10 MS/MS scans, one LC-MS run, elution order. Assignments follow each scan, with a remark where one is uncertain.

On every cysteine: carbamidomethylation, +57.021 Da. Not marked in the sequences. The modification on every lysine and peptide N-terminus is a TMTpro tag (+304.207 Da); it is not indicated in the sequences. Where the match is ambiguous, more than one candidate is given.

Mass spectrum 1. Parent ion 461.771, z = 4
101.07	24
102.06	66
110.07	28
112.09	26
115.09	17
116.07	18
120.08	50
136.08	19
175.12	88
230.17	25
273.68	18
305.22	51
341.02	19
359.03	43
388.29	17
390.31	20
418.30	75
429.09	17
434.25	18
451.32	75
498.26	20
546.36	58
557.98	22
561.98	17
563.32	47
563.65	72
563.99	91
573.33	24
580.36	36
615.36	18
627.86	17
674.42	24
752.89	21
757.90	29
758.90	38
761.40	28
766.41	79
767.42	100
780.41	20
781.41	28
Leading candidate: ERFEEIKER
Certainty: low, 60%
Assignments: y1 at 175.12; immonium E at 102.06; tag ion at 305.22; immonium F at 120.08; immonium R-NH3 at 112.09; b2-NH3 at 573.33; b5 2+ at 498.26; b1 at 434.25; y7 2+ at 627.86

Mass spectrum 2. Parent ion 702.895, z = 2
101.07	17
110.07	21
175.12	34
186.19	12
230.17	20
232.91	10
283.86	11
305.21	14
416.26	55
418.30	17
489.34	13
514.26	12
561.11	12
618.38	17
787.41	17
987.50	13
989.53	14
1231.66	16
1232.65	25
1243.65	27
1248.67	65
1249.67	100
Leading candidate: LAEQQDLQR
Certainty: moderate, 65%
Assignments: y3 at 416.26; y1 at 175.12; b1 at 418.30; b3 at 618.38; immonium Q at 101.07; y6 at 787.41; b6 at 989.53; tag ion at 305.21; b2 at 489.34; y8 at 987.50; y4-NH3 at 514.26

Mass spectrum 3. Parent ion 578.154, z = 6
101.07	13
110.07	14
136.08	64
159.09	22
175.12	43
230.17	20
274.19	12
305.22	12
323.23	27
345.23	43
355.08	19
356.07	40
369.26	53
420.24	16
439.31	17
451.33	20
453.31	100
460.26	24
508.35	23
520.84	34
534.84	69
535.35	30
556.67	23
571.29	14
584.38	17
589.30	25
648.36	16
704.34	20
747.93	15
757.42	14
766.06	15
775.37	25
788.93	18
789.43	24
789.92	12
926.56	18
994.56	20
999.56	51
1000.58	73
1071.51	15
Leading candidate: not identified

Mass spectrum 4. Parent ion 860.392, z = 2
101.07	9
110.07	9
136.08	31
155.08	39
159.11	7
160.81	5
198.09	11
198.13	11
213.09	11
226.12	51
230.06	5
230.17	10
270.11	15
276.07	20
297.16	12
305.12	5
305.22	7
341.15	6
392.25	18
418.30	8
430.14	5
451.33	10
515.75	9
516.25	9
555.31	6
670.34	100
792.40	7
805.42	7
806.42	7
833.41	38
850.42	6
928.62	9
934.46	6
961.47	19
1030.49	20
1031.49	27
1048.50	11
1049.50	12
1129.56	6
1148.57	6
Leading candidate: no confident match

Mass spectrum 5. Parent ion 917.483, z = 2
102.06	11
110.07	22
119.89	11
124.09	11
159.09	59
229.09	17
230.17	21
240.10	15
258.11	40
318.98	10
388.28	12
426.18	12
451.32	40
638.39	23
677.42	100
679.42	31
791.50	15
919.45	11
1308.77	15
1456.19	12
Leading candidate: unassigned

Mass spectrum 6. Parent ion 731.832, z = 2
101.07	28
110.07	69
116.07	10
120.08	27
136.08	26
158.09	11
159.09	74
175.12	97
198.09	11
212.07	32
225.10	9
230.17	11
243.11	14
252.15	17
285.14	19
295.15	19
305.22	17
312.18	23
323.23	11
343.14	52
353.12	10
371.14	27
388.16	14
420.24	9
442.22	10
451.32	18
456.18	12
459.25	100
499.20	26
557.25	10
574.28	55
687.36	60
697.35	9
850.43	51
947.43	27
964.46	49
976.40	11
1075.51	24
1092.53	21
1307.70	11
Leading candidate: no peptide assigned

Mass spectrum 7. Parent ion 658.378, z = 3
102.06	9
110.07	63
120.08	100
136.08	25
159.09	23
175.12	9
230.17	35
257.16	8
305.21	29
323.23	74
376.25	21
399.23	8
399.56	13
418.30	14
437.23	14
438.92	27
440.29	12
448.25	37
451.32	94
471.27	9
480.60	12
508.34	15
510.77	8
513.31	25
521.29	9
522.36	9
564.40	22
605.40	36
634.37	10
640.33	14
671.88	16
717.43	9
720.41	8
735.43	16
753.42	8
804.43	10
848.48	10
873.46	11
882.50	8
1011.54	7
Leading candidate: unidentified

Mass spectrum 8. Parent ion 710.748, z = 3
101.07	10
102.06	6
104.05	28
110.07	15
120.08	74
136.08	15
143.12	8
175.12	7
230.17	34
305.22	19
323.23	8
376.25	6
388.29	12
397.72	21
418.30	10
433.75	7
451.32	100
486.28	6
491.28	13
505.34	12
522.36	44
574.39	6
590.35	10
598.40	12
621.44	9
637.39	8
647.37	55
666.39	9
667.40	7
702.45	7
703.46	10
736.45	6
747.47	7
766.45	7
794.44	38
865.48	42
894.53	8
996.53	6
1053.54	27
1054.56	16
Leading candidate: unassigned

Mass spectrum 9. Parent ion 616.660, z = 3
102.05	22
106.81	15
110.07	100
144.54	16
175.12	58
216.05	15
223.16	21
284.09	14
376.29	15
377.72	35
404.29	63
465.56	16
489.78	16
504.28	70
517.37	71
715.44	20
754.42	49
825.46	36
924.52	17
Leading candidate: unassigned

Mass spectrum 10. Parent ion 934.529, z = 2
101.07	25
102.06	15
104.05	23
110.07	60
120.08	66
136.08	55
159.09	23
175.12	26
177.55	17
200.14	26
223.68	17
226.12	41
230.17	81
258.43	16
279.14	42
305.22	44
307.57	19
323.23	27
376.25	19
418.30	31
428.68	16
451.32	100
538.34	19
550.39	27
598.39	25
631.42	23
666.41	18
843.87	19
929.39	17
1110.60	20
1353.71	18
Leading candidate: none found

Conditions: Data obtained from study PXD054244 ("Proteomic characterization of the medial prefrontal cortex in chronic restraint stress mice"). Derived from Mus musculus. Experimental condition: material: medial prefrontal cortex. The proteins were cleaved with trypsin. Instrument used: Orbitrap Fusion Lumos.